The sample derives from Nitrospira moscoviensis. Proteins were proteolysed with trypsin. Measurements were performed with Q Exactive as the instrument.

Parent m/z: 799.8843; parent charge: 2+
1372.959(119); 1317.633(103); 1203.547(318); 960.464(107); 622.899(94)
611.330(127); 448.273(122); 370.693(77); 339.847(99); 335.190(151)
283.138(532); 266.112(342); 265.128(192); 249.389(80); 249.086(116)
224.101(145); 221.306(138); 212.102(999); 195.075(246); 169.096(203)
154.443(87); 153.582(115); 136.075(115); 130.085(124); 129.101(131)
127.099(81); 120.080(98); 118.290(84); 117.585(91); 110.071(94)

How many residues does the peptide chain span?
The peptide is 15 residues long.

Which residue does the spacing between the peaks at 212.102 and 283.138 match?
They sit 71.036 apart, and that matches alanine (A) (residue mass 71.037).

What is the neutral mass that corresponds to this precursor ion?
1597.754 Da, the result of (m/z minus 1.00728) times 2.

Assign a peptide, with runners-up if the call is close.
NPALGADFSDYLSTK
Assignment confidence: very high, 99%
Alternatives: none close

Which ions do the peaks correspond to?
y3 335.190, y4 448.273, y8 960.464, y11 1203.547, b2 212.102, b3 283.138, y1-H2O 129.101, y1-NH3 130.085, b2-NH3 195.075, b3-H2O 265.128, b3-NH3 266.112, internal-PA 169.096, F immonium 120.080, Y immonium 136.075

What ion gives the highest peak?
m/z 212.102 represents b2, namely the first 2 residues (NP), charge 1+.